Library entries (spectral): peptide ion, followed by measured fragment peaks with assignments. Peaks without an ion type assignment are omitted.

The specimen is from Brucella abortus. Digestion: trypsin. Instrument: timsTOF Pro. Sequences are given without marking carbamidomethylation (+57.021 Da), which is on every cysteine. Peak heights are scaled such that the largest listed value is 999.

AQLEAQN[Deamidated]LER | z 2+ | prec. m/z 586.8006
973.493, 999 y8;
731.368, 915 y6;
860.412, 771 y7;
532.271, 479 y4;
417.244, 416 y3;
714.342, 293 y6-NH3;
660.333, 283 y5;
313.184, 165 b3;
243.133, 103 internal LE;
515.244, 103 y4-NH3;
296.158, 100 b3-NH3;
487.256, 90 y8^2+;
578.291, 85 p-NH3^2+
Reliability: 99%

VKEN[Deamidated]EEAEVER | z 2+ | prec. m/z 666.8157
1332.631, 999 p;
1105.465, 140 y9;
1233.555, 128 y10;
617.288, 111 y10^2+;
976.421, 101 y8;
472.242, 74 b4;
657.812, 74 p-H2O^2+;
861.396, 34 y7;
357.215, 34 b3;
732.358, 28 y6;
601.290, 24 b5;
544.235, 15 y9-H2O^2+;
553.237, 15 y9^2+;
608.778, 13 y10-NH3^2+;
801.368, 12 b7;
930.419, 11 b8
Reliability: 99%

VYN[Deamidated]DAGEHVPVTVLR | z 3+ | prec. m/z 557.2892
1407.727, 999 y13;
684.440, 575 y6;
1570.789, 308 y14;
695.358, 87 y13-H2O^2+;
235.146, 83 a2;
524.269, 76 y14^3+;
237.134, 70 internal HV;
553.813, 61 y10^2+;
516.298, 46 y9-H2O^2+;
488.312, 44 y4;
589.334, 43 y11^2+;
444.185, 41 b8^2+
Reliability: 95%

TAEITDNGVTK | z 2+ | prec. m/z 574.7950
734.368, 999 y7;
976.496, 563 y9;
302.136, 430 b3;
404.252, 259 y4;
847.451, 229 y8;
1047.529, 206 y10;
518.295, 163 y5;
633.329, 117 y6;
501.262, 107 y5-NH3;
258.144, 85 internal GVT;
367.688, 63 y7^2+;
415.221, 53 b4
Reliability: 99%

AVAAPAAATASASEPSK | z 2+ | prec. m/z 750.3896
1187.594, 999 y13;
242.149, 146 b3;
629.818, 140 y14^2+;
877.426, 115 y9;
313.187, 110 b4;
481.281, 64 b6;
1169.584, 60 b14;
1019.493, 59 y11;
948.461, 59 y10;
1499.768, 58 p;
311.169, 49 internal AAPA;
285.192, 45 a4;
776.376, 43 y8;
623.354, 40 b8;
552.312, 32 b7;
547.271, 26 y5;
705.344, 25 y7;
618.317, 23 y6;
724.393, 23 b9;
460.244, 21 y4;
339.206, 18 internal VAAP;
453.280, 14 a6;
331.200, 13 y3;
240.133, 13 internal AAP;
665.344, 12 y15^2+
Reliability: 99%